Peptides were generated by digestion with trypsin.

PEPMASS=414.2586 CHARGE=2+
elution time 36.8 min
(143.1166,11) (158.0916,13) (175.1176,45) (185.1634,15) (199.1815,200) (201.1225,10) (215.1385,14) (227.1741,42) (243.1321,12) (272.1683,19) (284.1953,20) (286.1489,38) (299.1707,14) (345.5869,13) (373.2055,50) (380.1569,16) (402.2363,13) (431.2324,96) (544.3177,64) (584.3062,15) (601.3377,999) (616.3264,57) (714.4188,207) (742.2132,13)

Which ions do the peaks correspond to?
- 175.12: y1 +R
- 431.23: y3 +QQ
- 544.32: y4 +I
- 601.34: y5 +G
- 714.42: y6 +L
- 227.17: b2 +LL
- 284.20: b3 +G
- 158.09: y1-NH3
- 286.15: y2-NH3
- 584.31: y5-NH3
- 199.18: a2
- 299.17: int GIQ

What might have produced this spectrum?
1. LLGIQQR | 0.99

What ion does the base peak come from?
What appears at m/z 601.3377 is y5, namely the last 5 residues (GIQQR), charge 1+.

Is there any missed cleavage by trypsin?
No missed cleavages.